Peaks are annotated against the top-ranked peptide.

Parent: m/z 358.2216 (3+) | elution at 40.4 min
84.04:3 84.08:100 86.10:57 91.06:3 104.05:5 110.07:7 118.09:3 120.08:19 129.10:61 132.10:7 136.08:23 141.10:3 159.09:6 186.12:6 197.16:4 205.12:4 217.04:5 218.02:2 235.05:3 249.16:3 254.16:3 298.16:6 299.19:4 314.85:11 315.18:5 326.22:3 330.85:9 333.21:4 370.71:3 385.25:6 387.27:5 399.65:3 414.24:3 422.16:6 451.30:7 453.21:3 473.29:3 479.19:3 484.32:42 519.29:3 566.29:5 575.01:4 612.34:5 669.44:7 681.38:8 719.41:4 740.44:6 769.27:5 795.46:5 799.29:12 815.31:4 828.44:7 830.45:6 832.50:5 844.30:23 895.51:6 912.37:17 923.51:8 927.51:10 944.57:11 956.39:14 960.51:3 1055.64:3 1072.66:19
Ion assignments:
| m/z | ion |
|---|---|
| 118.09 | y1 +V |
| 205.12 | y2 +S |
| 333.21 | y3 +K |
| 519.29 | y4 +W |
| 719.41 | y6 +SL |
| 740.44 | b6 |
| 84.08 | imm(K-NH3) |
| 86.10 | imm(L/I) |
| 159.09 | imm(W) |
Suggested sequence: KPKSLWKSV
Certainty: 0.90
Precursor error: -1.0 ppm | Cleavages seen: 5 of 8 | Measured neutral mass: 1071.643 Da | Order not shown by the fragments: K1-K3, S4-L5

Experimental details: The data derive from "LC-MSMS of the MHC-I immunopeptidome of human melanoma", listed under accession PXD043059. The material is from Homo sapiens. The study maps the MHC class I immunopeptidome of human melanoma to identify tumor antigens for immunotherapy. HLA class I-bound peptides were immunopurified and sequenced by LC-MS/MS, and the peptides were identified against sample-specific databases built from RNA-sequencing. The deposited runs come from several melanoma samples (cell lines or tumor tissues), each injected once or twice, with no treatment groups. The sample: extract: MHC class I immunoprecipitated peptides. Digestion protocol: none (no protease). Data acquired on orbitrap.